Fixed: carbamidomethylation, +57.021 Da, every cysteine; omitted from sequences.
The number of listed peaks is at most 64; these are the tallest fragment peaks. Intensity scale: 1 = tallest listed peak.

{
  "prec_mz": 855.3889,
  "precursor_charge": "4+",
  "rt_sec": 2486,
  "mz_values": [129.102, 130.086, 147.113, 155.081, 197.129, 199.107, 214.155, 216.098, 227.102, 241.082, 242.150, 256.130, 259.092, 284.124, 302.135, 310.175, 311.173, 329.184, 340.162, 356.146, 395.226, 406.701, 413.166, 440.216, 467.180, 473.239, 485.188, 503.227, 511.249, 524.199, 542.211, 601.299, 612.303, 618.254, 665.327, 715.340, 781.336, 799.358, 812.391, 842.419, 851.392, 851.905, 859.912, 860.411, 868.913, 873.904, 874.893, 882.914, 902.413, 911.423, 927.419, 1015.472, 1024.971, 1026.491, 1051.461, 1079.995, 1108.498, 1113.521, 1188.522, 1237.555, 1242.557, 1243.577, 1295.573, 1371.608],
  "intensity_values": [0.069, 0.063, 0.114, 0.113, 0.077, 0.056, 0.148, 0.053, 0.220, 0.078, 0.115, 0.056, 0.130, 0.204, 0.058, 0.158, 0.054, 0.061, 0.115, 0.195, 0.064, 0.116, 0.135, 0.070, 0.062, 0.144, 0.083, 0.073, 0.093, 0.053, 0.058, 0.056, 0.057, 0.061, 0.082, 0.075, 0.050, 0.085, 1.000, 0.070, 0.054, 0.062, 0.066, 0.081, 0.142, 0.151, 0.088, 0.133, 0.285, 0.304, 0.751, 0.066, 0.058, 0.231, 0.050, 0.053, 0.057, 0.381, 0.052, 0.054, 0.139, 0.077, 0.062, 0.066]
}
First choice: (-17.03)-QLSQATAAATNHTTDNGVGPEEESVDPNQYYK (99%)
Intensity explained: 82%; Protein: Lysine--tRNA ligase (KARS1, Q15046); Observed mass: 3417.526 Da; Order not shown by the fragments: Q1-Q4, A7-V18, P20-E21
Peak labels: 129.102 y1-H2O, 130.086 y1-NH3, 147.113 y1, 155.081 GP internal, 197.129 a2, 199.107 PE-CO internal, 216.098 SQ internal, 227.102 PE internal, 241.082 EE-H2O internal, 259.092 EE internal, 284.124 GPE internal, 302.135 SVD internal, 310.175 y2, 311.173 GVGP internal, 329.184 LSQ internal, 340.162 HTT internal, 356.146 PEE internal, 406.701 y6++, 413.166 GPEE internal, 440.216 b4, 473.239 y3, 485.188 PEEE internal, 503.227 PNQY internal, 511.249 b5, 601.299 y4, 612.303 b6, 665.327 b7-H2O, 715.340 y5, 799.358 y13++, 812.391 y6, 873.904 b18-H2O++, 882.914 b18++, 902.413 b19-H2O++, 911.423 b19++, 927.419 y7, 1015.472 b21-H2O++, 1026.491 y8, 1079.995 b22-H2O++, 1113.521 y9, 1188.522 b24-NH3++, 1237.555 b25-H2O++, 1242.557 y10, 1295.573 b26-NH3++, 1371.608 y11

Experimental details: Taxon: Homo sapiens. The protein sample was treated with trypsin for digestion. The fragmentation method was HCD.